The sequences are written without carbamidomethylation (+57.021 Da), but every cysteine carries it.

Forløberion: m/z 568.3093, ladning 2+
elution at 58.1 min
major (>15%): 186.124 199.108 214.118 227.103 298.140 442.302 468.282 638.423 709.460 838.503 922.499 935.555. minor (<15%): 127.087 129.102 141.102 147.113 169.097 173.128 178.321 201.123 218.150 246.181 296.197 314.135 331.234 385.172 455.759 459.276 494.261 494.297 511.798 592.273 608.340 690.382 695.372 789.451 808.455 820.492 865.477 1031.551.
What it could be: {"NVGGLSNYLAK": "99%"}
Elemental formula: C50H82N14O16
Calculated mass: 1134.6033 Da
Mass error: +0.6 ppm
Cleavages seen: 9 of 10
Assigned peaks: [(129.10, "y(1)-H2O"), (147.11, "y(1)"), (186.12, "a(2)"), (201.12, "y(2)-NH3"), (214.12, "b(2)"), (218.15, "y(2)"), (331.23, "y(3)"), (494.30, "y(4)"), (608.34, "y(5)"), (695.37, "y(6)"), (808.46, "y(7)"), (865.48, "y(8)"), (922.50, "y(9)")]
Likely co-fragmented peptide: ISPEAPVPVVK (2+), giving y(2) 246.18, y(4) 442.30, y(6) 638.42, y(7) 709.46, y(8) 838.50, y(9) 935.56

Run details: Recorded for this sample: organism: Homo sapiens; method: Orbitrap Fusion Lumos, trypsin digest, EThcD. Proteolysis: trypsin. Fragmentation: HCD.